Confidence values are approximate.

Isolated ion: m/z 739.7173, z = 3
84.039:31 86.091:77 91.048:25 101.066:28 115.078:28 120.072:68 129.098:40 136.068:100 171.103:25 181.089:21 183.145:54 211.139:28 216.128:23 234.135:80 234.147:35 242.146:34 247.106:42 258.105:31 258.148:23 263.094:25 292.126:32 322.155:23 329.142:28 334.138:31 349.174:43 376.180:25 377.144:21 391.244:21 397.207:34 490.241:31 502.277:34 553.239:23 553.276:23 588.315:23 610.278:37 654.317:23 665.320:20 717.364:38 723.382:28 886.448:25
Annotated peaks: y(2) = 234.147, b(4) = 329.142, y(3) = 349.174, y(5) = 553.276, y(6) = 610.278, b(7) = 717.364, y(7) = 723.382, y(8) = 886.448
Candidate peptides:
  AAADFLQIPLYQYLGGFN[+0.9840]SK (confidence 80%)
Neutral mass: 2216.130 Da

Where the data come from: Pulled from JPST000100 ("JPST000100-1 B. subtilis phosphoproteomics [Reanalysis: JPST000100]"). Derived from Bacillus subtilis. Experimental condition: extract: phosphopeptide enrichment. Enzymatic digestion was performed using trypsin. Measured on TripleTOF 5600.